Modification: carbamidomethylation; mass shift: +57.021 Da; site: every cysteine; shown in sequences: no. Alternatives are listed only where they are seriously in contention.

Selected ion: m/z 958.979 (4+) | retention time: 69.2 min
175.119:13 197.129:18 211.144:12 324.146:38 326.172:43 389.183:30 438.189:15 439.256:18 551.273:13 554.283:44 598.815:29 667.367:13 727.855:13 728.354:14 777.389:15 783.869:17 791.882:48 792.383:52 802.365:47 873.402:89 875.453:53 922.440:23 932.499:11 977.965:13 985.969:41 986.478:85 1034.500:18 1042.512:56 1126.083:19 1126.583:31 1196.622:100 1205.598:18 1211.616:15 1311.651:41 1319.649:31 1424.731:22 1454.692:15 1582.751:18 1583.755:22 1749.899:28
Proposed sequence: WHNLPAHQGAVQDQPYQLPVEIDPLIASNTGMHR
Estimated confidence: 0.90
Molecular formula: C170H258N50O50S
Cleavages seen: 16 of 33
Order not shown by the fragments: W1-H2, P5-V11, Q12-D13, P15-Q17, P19-V20, P24-L25, S28-H33
Annotated peaks:
175.119	y1+
802.365	y7+
873.402	y8+
986.478	y9+
1196.622	y11+
598.815	y11++
1311.651	y12+
1424.731	y13+
777.389	y14++
1749.899	y16+
875.453	y16++
1126.083	y20++
324.146	b2+
438.189	b3+
551.273	b4+
1211.616	b11+
1454.692	b13+
727.855	b13++
1582.751	b14+
791.882	b14++
985.969	b17++
1042.512	b18++
197.129	PV internal
211.144	LP internal
326.172	PVE internal
389.183	QPY internal
439.256	LPVE internal
554.283	PVEID internal
728.354	b13++ isotope
792.383	b14++ isotope
1126.583	y20++ isotope
1583.755	b14+ isotope

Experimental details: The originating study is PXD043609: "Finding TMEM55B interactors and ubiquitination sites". Organism(s): Homo sapiens. Sample details: strain: U2OS; material: cells; genotype: overexpression of TMEM55B-GFP; extract: GFP immunoprecipitation, gel bands. The proteins had been digested by trypsin. MS instrument: Orbitrap Fusion Lumos | fragmentation: HCD.